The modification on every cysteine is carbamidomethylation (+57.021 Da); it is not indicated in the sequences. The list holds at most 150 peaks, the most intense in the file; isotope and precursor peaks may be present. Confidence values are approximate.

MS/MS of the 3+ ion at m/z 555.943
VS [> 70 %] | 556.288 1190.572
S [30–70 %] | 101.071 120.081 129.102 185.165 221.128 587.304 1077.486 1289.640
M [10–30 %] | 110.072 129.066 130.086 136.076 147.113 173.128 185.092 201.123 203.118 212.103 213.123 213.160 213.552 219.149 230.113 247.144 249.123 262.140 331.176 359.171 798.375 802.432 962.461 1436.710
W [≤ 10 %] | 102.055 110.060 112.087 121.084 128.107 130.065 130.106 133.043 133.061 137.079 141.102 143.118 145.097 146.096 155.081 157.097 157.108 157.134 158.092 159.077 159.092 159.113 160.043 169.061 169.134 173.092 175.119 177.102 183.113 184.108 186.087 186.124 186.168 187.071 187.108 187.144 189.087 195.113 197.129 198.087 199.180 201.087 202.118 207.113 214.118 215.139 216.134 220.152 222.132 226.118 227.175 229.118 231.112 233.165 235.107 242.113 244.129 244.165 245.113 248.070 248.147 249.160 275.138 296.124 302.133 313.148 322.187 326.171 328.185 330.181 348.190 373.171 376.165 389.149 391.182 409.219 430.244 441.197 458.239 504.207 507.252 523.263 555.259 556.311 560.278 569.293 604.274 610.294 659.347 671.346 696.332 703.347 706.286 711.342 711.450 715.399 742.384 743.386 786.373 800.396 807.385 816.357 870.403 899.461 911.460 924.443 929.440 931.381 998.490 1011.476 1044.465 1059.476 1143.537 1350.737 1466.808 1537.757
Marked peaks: 147.113: y1, 262.140: y2, 391.182: y3, 587.304: y5, 715.399: y6, 802.432: y7, 962.461: y8, 1077.486: y9, 1190.572: y10, 1289.640: y11, 1436.710: y12, 1537.757: y13, 129.066: b2, 230.113: b3, 129.102: y1-H2O, 130.086: y1-NH3, 244.129: y2-H2O, 245.113: y2-NH3, 373.171: y3-H2O, 569.293: y5-H2O, 1059.476: y9-H2O, 212.103: b3-H2O, 359.171: b4-H2O, 458.239: b5-H2O, 101.071: a2, 202.118: a3, 145.097: internal-AT-CO, 155.081: internal-AT-H2O, 169.134: internal-PV-CO, 173.092: internal-AT, 185.165: internal-VI-CO, 197.129: internal-PV, 201.123: internal-ID-CO, 213.160: internal-VI, 216.134: internal-SK, 219.149: internal-FV-CO, 221.128: internal-TF-CO, 229.118: internal-ID, 231.112: internal-TF-H2O, 247.144: internal-FV, 248.070: internal-CS, 249.123: internal-TF, 326.171: internal-PVE, 328.185: internal-VID, 330.181: internal-TFV-H2O, 348.190: internal-TFV, 376.165: internal-CSK, 389.149: internal-IDC, 441.197: internal-PVED, 102.055: Imm-E, 120.081: Imm-F, 133.043: Imm-C(cam), 121.084: Imm-F 13C, 130.106: y1-H2O 13C, 186.168: internal-VI-CO 13C, 220.152: internal-FV-CO 13C, 222.132: internal-TF-CO 13C, 248.147: internal-FV 13C
Putative peptide: GATFVIDCSKPVEDK 99%
Mods: only the fixed ones; Molecular formula: C72H116N18O25S; Calculated mass: 1664.8080 Da; Intensity explained: 62%; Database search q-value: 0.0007

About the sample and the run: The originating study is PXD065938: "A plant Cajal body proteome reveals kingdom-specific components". The sample originates from Nicotiana benthamiana. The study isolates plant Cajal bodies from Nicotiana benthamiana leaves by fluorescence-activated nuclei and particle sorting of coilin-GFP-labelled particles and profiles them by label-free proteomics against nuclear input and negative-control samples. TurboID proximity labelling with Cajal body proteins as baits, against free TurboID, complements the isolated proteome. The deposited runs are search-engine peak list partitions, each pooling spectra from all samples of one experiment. Sample conditions: material: leaf; extract: streptavidin-enriched biotinylated proteins; treatment: biotin labelling; method: Q Exactive HF, top7; pooled peak list. For digestion, trypsin was used. Fragments with a clear isotope pattern were recalculated as singly charged ions.